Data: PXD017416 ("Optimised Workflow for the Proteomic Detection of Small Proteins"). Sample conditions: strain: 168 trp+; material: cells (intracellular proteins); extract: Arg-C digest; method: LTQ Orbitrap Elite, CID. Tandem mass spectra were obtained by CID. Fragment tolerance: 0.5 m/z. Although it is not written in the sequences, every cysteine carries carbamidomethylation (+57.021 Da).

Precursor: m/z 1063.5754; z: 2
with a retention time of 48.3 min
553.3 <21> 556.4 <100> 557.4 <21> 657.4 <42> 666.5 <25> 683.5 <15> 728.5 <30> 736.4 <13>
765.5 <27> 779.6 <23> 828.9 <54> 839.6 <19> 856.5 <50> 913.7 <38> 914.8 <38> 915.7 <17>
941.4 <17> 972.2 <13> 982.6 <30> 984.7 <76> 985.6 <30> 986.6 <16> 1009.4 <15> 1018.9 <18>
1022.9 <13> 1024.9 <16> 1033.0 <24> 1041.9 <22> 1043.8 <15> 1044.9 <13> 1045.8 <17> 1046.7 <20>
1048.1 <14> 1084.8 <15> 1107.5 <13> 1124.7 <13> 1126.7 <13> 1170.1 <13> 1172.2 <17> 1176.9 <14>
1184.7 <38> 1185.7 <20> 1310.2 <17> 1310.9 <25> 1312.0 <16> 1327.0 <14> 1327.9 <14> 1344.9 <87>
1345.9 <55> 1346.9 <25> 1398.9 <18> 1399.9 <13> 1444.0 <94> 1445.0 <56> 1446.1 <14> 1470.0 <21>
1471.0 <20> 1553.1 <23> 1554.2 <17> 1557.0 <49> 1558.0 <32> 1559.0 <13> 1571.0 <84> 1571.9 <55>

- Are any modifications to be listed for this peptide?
  No, none.

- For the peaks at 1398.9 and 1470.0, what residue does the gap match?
  Subtraction gives 71.1, which matches the residue mass of alanine (A) (71.0).

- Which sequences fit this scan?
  {"ANIGDVIVCTVKQATPGGVVK": "very strong, 99%"}

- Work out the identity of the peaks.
  y(6)+ (556.4), y(14)+ (1444.0), y(13)+ (1344.9), b(15)+ (1571.0), y(10)+ (984.7), y(14)+ 13C (1445.0), b(15)+ 13C (1571.9), y(13)+ 13C (1345.9), y(16)++ (828.9), y(9)+ (856.5), y(15)+ (1557.0), y(7)+ (657.4), y(12)+ (1184.7), y(15)+ 13C (1558.0), y(8)+ (728.5), y(10)+ 13C (985.6), b(8)-NH3+ (765.5), b(7)-NH3+ (666.5), b(6)-NH3+ (553.3), b(14)+ (1470.0), y(6)+ 13C (557.4), b(14)+ 13C (1471.0), y(12)+ 13C (1185.7), y(9)-NH3+ (839.6), b(13)+ (1398.9), b(7)+ (683.5), b(13)+ 13C (1399.9), b(11)-H2O+ (1124.7)

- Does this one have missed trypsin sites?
  1 missed, following K12.

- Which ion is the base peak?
  The signal at m/z 556.4 corresponds to y(6)+, namely the last 6 residues (PGGVVK), charge 1+.

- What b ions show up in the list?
  b7, b13, b14 and b15.